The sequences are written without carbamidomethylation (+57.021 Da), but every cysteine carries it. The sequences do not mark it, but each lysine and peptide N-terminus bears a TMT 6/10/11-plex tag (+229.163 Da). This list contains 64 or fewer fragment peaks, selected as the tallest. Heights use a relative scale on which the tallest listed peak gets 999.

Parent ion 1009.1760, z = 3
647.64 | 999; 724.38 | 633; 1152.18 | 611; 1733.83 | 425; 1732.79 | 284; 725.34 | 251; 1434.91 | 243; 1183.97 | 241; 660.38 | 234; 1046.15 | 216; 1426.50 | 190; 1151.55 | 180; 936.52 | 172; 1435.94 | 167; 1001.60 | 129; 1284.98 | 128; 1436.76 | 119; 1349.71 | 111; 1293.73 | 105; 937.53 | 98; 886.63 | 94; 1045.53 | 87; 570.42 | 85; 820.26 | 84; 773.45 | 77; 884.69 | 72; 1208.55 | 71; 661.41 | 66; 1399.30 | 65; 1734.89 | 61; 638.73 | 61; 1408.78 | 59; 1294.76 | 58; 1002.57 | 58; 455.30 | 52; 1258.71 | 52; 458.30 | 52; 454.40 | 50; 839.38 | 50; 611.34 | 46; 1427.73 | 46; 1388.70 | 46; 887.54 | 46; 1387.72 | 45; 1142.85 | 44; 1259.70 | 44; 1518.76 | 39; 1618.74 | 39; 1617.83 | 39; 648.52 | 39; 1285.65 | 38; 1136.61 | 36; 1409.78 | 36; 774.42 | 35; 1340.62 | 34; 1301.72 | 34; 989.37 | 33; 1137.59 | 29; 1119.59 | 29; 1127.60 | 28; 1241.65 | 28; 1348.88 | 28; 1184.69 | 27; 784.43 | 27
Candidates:
1. VESDLLDQEEMVDKPDIGSYER - 99%
PTMs: only the fixed ones | Chemical formula: C124[13C]8H211N29[15N]2O47S | Monoisotopic mass: 3024.5003 Da | Error: +1.9 ppm | Share of listed intensity explained: 63% | Bond coverage: 15 of 21 | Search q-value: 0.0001 | Organism: Homo sapiens
Peak assignments: 611.34 y5 | 724.38 y6 | 839.38 y7 | 936.52 y8 | 1293.73 y9 | 647.64 y9²⁺ | 1408.78 y10 | 820.26 y12²⁺ | 884.69 y13²⁺ | 1183.97 y18²⁺ | 1284.98 y20²⁺ | 458.30 b2 | 660.38 b4 | 773.45 b5 | 886.63 b6 | 1001.60 b7 | 1258.71 b9 | 1387.72 b10 | 1518.76 b11 | 1617.83 b12 | 1732.79 b13 | 1045.53 b14²⁺ | 1151.55 b16²⁺ | 1426.50 b21²⁺ | 661.41 b4+i | 725.34 y6+i | 774.42 b5+i | 887.54 b6+i | 937.53 y8+i | 1002.57 b7+i | 1259.70 b9+i | 1294.76 y9+i | 1388.70 b10+i | 1409.78 y10+i | 1618.74 b12+i

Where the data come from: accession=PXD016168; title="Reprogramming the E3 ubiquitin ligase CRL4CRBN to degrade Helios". Organism of origin: Homo sapiens. Enzyme: trypsin. These are CID spectra acquired on Orbitrap Fusion Lumos. MS2 resolution: low (0.5 m/z tolerance).